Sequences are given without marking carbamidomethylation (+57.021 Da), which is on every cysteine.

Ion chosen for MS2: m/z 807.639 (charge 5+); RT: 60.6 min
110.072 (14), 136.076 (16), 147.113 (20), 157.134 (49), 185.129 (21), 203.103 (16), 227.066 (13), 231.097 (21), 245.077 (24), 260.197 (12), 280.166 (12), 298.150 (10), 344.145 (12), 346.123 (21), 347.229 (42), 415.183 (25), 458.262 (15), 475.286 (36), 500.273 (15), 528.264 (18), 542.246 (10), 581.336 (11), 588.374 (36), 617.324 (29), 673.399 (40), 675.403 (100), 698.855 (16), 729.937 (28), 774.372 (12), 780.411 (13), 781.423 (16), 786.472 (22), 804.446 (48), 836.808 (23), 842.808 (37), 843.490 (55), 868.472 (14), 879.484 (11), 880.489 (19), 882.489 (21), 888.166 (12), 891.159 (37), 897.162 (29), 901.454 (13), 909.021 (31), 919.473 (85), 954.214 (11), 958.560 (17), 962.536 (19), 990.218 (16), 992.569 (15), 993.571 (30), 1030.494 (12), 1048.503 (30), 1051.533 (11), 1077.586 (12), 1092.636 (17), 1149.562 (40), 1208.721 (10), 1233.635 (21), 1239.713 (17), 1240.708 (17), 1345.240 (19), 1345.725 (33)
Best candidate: ALDDILNLKLVHILNMVTGTIHTYPVTEDESLQSLK
Conf.: near certain, 99%
Formula: C180H297N45O57S
Theoretical neutral mass: 4033.1446 Da
Cleavages seen: 21 of 35
Source protein: Inhibitor of nuclear factor kappa-B kinase subunit beta (IKBKB, O14920)
Residues: 302-337
Organism: Homo sapiens
Precursor neutral mass: 4033.159 Da
Assigned peaks:
- 110.072: imm(H)
- 136.076: imm(Y)
- 147.113: y1
- 157.134: a2
- 185.129: b2
- 203.103: int. TE-CO
- 227.066: int. ED-H2O
- 231.097: int. TE
- 245.077: int. ED
- 260.197: y2
- 344.145: int. LDD
- 346.123: int. TED
- 347.229: y3
- 415.183: b4
- 458.262: y4-NH3
- 475.286: y4
- 500.273: a5
- 528.264: b5
- 542.246: int. PVTED
- 588.374: y5
- 673.399: b12++
- 675.403: y6
- 729.937: b13++
- 786.472: b14++
- 804.446: y7
- 842.808: b23+++
- 868.472: b8
- 897.162: b24+++
- 901.454: y8-H2O
- 909.021: b16++
- 919.473: y8
- 958.560: b17++
- 962.536: b26+++
- 1030.494: y9-H2O
- 1077.586: b29+++
- 1092.636: b10-NH3
- 1149.562: y10
- 1208.721: b11
- 1345.240: b24++

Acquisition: The sample comes from Homo sapiens. Proteins were cut into peptides with trypsin. The data were collected using HCD fragmentation.